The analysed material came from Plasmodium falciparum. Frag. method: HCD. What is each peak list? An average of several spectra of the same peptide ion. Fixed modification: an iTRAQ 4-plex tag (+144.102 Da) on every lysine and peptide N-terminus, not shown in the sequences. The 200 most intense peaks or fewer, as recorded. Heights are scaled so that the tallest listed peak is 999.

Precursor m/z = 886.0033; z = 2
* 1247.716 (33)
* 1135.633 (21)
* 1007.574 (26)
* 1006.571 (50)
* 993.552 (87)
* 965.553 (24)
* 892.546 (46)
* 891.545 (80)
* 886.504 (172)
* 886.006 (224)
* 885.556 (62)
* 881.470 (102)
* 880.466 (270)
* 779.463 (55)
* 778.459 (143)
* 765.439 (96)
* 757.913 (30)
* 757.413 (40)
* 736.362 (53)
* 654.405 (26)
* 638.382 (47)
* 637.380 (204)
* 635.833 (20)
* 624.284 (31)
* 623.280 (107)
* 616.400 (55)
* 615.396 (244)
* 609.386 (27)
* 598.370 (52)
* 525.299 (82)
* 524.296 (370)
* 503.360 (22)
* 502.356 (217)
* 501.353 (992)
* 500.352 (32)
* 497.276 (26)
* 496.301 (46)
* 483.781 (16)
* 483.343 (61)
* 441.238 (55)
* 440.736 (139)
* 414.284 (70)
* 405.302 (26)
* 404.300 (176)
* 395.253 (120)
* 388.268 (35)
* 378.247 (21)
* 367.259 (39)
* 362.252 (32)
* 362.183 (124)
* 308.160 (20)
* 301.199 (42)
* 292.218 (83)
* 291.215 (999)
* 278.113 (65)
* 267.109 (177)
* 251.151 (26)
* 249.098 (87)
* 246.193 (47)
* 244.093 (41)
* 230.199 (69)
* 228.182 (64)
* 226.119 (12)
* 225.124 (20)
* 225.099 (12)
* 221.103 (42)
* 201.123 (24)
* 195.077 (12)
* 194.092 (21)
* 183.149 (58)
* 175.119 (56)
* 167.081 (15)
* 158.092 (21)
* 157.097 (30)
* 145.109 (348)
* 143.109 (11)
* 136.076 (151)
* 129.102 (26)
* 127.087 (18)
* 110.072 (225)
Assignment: IHELQDIYNPIK, 99%
PTMs: only the fixed ones
Molecular formula: C76[13C]6H131N19[15N]2O22
Explained intensity: 85%
Cleavages seen: 11 of 11
Order taken from the database: none
Ions assigned:
291.22: y1+
404.30: y2+
501.35: y3+
615.40: y4+
778.46: y5+
891.55: y6+
1006.57: y7+
1247.72: y9+
757.41: y11++
395.25: b2+
524.30: b3+
637.38: b4+
765.44: b5+
880.47: b6+
440.74: b6++
993.55: b7+
497.28: b7++
635.83: b9++
483.34: y3-H2O+
598.37: y4-NH3+
230.20: a1+
367.26: a2+
496.30: a3+
609.39: a4+
965.55: a7+
886.01: precursor++
244.09: internal QD
249.10: internal HE-H2O
267.11: internal HE
278.11: internal YN
110.07: Imm-H
136.08: Imm-Y
145.11: cleaved tag
292.22: y1+ M+1
405.30: y2+ M+1
441.24: b6++ M+1
502.36: y3+ M+1
503.36: y3+ M+2
525.30: b3+ M+1
616.40: y4+ M+1
638.38: b4+ M+1
757.91: y11++ M+1
779.46: y5+ M+1
881.47: b6+ M+1
886.50: precursor++ M+1
892.55: y6+ M+1
1007.57: y7+ M+1